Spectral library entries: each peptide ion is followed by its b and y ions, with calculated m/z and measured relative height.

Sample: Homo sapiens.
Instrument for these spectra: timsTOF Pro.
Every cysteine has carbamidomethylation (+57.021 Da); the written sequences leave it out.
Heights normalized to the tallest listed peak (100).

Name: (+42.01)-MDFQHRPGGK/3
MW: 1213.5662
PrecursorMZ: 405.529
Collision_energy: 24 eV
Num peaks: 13
261.156 37 y3
289.085 24 b2
326.188 33 y6^2+
358.208 88 y4
390.217 47 y7^2+
436.154 15 b3
463.751 95 y8^2+
514.310 44 y5
521.265 56 y9^2+
651.369 100 y6
779.427 37 y7
857.372 29 b6
926.495 13 y8

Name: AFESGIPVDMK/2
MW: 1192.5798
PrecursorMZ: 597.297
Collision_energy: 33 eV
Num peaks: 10
278.153 99 y2
393.180 89 y3
435.187 100 b4
492.209 13 b5
492.249 57 y4
589.301 97 y5
702.346 86 b7
801.414 84 b8
916.441 16 b9
1047.482 29 b10

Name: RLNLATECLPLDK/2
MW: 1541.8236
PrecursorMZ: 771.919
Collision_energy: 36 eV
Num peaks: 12
262.140 33 y2
375.224 55 y3
472.277 100 y4
568.357 23 b5
585.361 11 y5
669.404 25 b6
798.447 20 b7
874.434 17 y7
958.477 31 b8
1046.519 9 y9
1071.562 32 b9
1281.698 27 b11

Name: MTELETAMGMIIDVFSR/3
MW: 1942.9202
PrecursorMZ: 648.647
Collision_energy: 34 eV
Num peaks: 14
233.095 82 b2
409.219 72 y3
475.222 41 b4
508.288 79 y4
604.265 29 b5
623.315 100 y5
705.312 12 b6
736.399 51 y6
776.349 63 b7
849.483 70 y7
964.411 48 b9
980.523 30 y8
1037.545 30 y9
1095.452 56 b10

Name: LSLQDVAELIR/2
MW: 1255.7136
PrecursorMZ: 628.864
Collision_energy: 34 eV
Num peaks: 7
401.287 36 y3
530.330 42 y4
601.367 44 y5
700.435 81 y6
815.462 100 y7
943.521 64 y8
1056.605 12 y9

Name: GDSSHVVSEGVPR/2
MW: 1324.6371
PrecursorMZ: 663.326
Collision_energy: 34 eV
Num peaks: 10
272.172 59 y2
484.179 100 b5
583.247 25 b6
644.336 40 y6
682.315 14 b7
743.405 10 y7
842.473 44 y8
979.532 10 y9
1054.480 11 b11
1066.564 11 y10

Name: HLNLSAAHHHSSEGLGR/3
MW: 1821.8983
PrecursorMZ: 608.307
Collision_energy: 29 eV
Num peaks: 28
251.150 43 b2
365.193 25 b3
402.246 26 y4
421.709 100 y8^2+
422.725 26 b8^2+
478.277 15 b4
490.239 45 y9^2+
491.254 33 b9^2+
531.289 12 y5
558.768 50 y10^2+
559.784 21 b10^2+
594.287 43 y11^2+
603.300 49 b11^2+
618.321 36 y6
629.805 30 y12^2+
636.346 34 b6
673.321 27 y13^2+
705.353 26 y7
707.383 30 b7
729.863 31 y14^2+
739.848 14 b14^2+
786.885 65 y15^2+
842.411 30 y8
843.427 46 y16^2+
844.442 22 b8
979.470 32 y9
981.501 16 b9
1258.604 5 y12

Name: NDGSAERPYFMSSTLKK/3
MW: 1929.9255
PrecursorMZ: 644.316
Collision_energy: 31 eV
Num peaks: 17
230.077 73 b2
275.208 30 y2
287.099 31 b3
374.131 30 b4
414.186 98 b8^2+
489.340 34 y4
576.372 32 y5
601.318 46 y10^2+
663.404 91 y6
730.311 35 b7
743.890 59 y12^2+
779.408 58 y13^2+
794.444 55 y7
822.924 44 y14^2+
827.364 49 b8
851.435 100 y15^2+
908.949 75 y16^2+

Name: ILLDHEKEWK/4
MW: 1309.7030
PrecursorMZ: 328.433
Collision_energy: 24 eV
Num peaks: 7
333.192 100 y2
361.198 46 b6^2+
428.719 60 y6^2+
542.775 98 y8^2+
590.330 52 y4
719.372 46 y5
721.388 69 b6

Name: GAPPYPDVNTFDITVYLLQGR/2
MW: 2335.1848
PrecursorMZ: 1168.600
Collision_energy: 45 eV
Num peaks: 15
360.199 22 y3
473.283 56 y4
486.235 100 b5
583.287 22 b6
586.367 82 y5
698.314 96 b7
749.430 49 y6
797.383 47 b8
848.499 22 y7
911.426 24 b9
949.547 53 y8
1062.631 31 y9
1159.542 96 b11
1387.653 22 b13
1587.769 60 b15

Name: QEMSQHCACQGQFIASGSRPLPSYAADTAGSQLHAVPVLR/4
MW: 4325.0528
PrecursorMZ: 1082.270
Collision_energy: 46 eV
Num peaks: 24
396.248 100 y7^2+
476.181 31 b4
484.324 40 y4
560.335 33 y10^2+
583.393 83 y5
588.846 38 y11^2+
604.240 21 b5
624.365 62 y12^2+
630.731 49 b10^2+
654.430 73 y6
674.888 43 y13^2+
723.271 35 b12^2+
741.298 46 b6
791.489 44 y7
901.329 45 b7
904.573 9 y8
1032.631 25 y9
1082.081 49 y21^2+
1082.459 21 b19^2+
1176.685 48 y11
1247.722 9 y12
1260.455 46 b10
1279.570 49 b23^2+
1489.653 35 b27^2+

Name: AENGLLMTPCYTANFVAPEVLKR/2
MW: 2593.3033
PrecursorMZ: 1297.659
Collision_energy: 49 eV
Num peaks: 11
372.151 67 b4
485.235 36 b5
515.366 100 y4
598.320 30 b6
729.360 50 b7
741.462 36 y6
812.499 33 y7
830.408 36 b8
911.567 15 y8
1058.636 58 y9
1243.716 17 y11

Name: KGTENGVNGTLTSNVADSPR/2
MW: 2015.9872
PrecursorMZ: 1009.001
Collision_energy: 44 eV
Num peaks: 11
359.204 49 y3
416.214 84 b4
474.231 46 y4
545.268 52 y5
686.347 85 b7
800.390 100 b8
845.411 75 y8
946.459 35 y9
958.459 49 b10
1059.543 70 y10
1331.655 38 y13